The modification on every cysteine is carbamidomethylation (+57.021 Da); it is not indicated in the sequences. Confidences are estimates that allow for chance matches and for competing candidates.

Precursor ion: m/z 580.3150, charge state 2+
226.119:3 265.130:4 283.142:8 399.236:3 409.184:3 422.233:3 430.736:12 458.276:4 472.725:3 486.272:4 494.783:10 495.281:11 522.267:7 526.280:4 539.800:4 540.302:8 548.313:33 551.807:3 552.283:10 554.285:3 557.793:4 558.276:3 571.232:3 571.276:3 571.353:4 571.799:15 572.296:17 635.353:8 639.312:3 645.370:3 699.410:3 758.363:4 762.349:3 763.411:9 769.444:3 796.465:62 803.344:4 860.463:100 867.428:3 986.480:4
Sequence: GNKPQIIM[Oxidation]SR - 0.99
Molecular formula: C48H86N16O15S; Precursor mass error: -2.1 ppm; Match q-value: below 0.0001; Observed mass: 1158.615 Da; Order not shown by the fragments: M8-R10
Identified fragments: y_3 409.184 | y_4 522.267 | y_5 635.353 | y_6 763.411 | y_7 860.463 | y_7(2+) 430.736 | y_8(2+) 494.783 | y_9(2+) 551.807 | y_5-CH4SO 571.353 | y_6-CH4SO 699.410 | y_7-CH4SO 796.465 | y_8-NH3(2+) 486.272 | b_3-NH3 283.142 | precursor-CH4SO(2+) 548.313 | precursor-NH3(2+) 571.799 | internal PQ 226.119 | y_8(2+) 13C 495.281 | precursor-NH3(2+) 13C 572.296

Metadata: Source species: Flavobacterium sp. F52. Recorded for this sample: material: whole cells; medium: minimal A medium with glucose. Protease used: trypsin. Spectra were acquired on Orbitrap Fusion.